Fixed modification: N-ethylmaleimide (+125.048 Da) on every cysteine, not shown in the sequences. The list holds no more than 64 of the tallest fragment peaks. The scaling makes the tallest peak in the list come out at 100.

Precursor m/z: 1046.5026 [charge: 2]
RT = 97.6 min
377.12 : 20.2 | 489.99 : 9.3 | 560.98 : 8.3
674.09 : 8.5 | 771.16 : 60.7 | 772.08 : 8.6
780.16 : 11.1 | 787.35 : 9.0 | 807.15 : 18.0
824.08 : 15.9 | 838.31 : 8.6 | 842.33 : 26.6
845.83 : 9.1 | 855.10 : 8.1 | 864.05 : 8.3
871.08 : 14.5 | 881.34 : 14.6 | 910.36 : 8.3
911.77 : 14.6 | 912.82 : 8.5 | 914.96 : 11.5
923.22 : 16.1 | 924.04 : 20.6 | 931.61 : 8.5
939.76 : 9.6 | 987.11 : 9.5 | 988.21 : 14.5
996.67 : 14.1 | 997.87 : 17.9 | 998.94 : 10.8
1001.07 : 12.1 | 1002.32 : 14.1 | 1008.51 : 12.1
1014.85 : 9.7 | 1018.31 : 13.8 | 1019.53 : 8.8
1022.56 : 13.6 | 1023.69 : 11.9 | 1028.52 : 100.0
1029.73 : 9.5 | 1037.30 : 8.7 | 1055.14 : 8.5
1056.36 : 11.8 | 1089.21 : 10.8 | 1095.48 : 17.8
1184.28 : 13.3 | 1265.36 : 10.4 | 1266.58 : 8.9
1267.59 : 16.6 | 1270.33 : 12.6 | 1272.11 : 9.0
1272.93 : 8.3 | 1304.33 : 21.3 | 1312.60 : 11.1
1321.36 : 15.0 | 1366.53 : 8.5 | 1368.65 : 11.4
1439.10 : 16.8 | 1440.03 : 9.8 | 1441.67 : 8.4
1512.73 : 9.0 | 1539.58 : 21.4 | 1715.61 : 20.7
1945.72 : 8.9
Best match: DMLGYAEQNNNAPLAIAMR, very strong, 99%
Chemical formula: C88H142N26O29S2 | Calculated mass: 2090.9877 Da | Error: +1.4 ppm | Explained intensity: 31% | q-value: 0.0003 | Measured neutral mass: 2090.991 Da | Residues whose order the peaks leave open: D1-M2, L3-G4, A17-R19
Annotation: 377.12: y3 | 489.99: y4 | 560.98: y5 | 674.09: y6 | 771.16: y7 | 772.08: y7 13C | 780.16: b7 | 838.31: y15++ | 842.33: y8 | 923.22: y17++ | 1037.30: parent-H2O++ | 1184.28: y11 | 1304.33: b12-NH3 | 1312.60: y12 | 1321.36: b12 | 1441.67: y13 | 1512.73: y14 | 1715.61: b16

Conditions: Enzymatic digestion was performed using trypsin. Run on Orbitrap Fusion Lumos, fragmented with CID. Fragment tolerance: 0.5 m/z.